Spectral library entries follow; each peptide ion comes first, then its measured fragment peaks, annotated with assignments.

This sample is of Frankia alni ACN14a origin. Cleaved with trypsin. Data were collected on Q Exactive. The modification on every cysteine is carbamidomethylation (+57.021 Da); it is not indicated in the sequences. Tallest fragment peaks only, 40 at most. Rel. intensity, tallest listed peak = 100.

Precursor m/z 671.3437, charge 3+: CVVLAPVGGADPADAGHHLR
141.102;10 [internal AP-CO]
169.098;11 [internal AP]
169.134;27 [internal PV-CO]
175.119;52 [y1]
197.129;14 [internal PV]
213.160;8 [internal VL]
232.112;72 [a2]
260.106;61 [b2]
288.203;13 [y2]
301.114;8 [internal GGAD]
359.175;50 [b3]
382.208;7 [internal PVGGA]
403.232;12
425.260;10 [y3]
444.220;8
472.259;13 [b4]
487.252;22 [y9^2+]
497.235;65 [internal PVGGAD]
498.232;14
514.262;31
515.241;9
531.288;8
568.274;10
600.348;8
611.317;19
619.346;9 [y5]
626.323;7
628.342;100
637.304;24 [y13^2+]
643.357;12
653.337;28
654.322;52
690.379;27 [y6]
735.367;57 [y15^2+]
770.885;20 [y16^2+]
805.402;12 [y7]
865.451;10
973.497;98 [y9]
1088.522;14 [y10]
1273.606;30 [y13]
Reliability: almost certain

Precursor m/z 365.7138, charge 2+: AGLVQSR
70.066;6
72.082;20 [Imm-V]
86.097;100 [Imm-L/I]
101.072;8 [a2]
112.088;2 [Imm-R-NH3]
129.066;10 [b2]
129.102;7
143.118;11 [internal GL-CO]
147.113;3
157.134;19
158.093;4 [y1-NH3]
159.076;2
169.097;2
171.113;6 [internal GL]
175.119;15 [y1]
185.129;4
185.165;19 [internal LV-CO]
197.129;3
213.160;5 [internal LV]
214.156;2 [a3]
228.135;3 [internal VQ]
242.150;17 [b3]
245.147;5
262.152;10 [y2]
272.163;2
315.203;12
372.199;4 [y3-H2O]
373.181;5 [y3-NH3]
390.210;50 [y3]
472.253;3 [y4-NH3]
489.278;57 [y4]
501.313;1
517.272;6
544.319;2
545.245;5
545.337;1
575.280;3
602.366;6 [y5]
616.360;2
659.383;9 [y6]
Reliability: almost certain

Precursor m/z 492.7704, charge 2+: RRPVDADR
70.066;2 [Imm-P]
112.087;2 [Imm-R-NH3]
115.087;2
157.109;4 [y1-H2O]
158.093;2 [y1-NH3]
175.119;67 [y1]
271.187;4
273.120;2 [y2-NH3]
296.183;3 [b2-NH3]
312.683;3 [b5^2+]
313.212;3 [b2]
343.172;7 [y3-H2O]
361.183;23 [y3]
405.716;8 [b7^2+]
414.721;13 [y7^2+]
445.241;1
453.751;4
454.244;3
454.739;2
462.755;13
463.250;11
466.247;3
466.742;2
471.760;23
474.760;14
475.254;26
475.749;11
483.766;100 [parent-H2O^2+]
526.360;3
582.336;2
607.332;7 [b5-NH3]
624.357;9 [b5]
654.326;2 [y6-H2O]
672.331;8 [y6]
696.376;2
712.421;2
768.399;2
792.409;3 [b7-H2O]
793.404;7 [b7-NH3]
810.424;13 [b7]
Reliability: almost certain

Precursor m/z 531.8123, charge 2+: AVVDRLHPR
84.081;10
86.097;9 [Imm-L/I]
110.072;42 [Imm-H]
112.087;14 [Imm-R-NH3]
115.087;5
129.102;16
130.086;6
136.076;4
143.118;26 [a2]
147.113;7
157.108;6 [y1-H2O]
158.093;6 [y1-NH3]
171.113;23 [b2]
175.119;48 [y1]
183.150;10
211.144;11
212.140;9
235.119;22
255.145;19 [y2-NH3]
272.172;70 [y2]
330.191;17
339.711;68 [y5^2+]
346.697;10
359.204;11
409.228;8 [y3]
438.245;7 [y7-NH3^2+]
501.795;12
522.314;10 [y4]
523.301;100 [parent-NH3^2+]
541.307;6 [b5]
585.298;3
617.337;14
699.338;3
716.404;25
763.459;6 [a7]
776.419;10 [y6-NH3]
791.452;27 [b7]
829.487;19
875.491;13 [y7-NH3]
926.539;18
Reliability: almost certain

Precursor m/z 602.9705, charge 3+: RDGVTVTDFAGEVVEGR
129.066;19
129.102;26
136.076;27
143.118;43
147.112;14
159.092;18
171.113;40
175.119;39 [y1]
185.165;21
191.118;21
201.087;18
232.140;27 [y2]
233.165;40
260.197;20
261.160;20
270.181;23
324.144;24
361.183;20 [y3]
424.714;21
460.252;42 [y4]
529.275;22 [b5]
559.319;44 [y5]
605.820;15
607.637;26
617.282;32
628.341;27 [b6]
661.988;50
662.315;34
713.371;26
718.382;19
727.419;25
745.383;90 [y7]
770.414;15
774.915;24
792.424;17
816.423;34 [y8]
844.416;100 [b8]
881.558;37
900.479;57
991.482;20 [b9]
Reliability: almost certain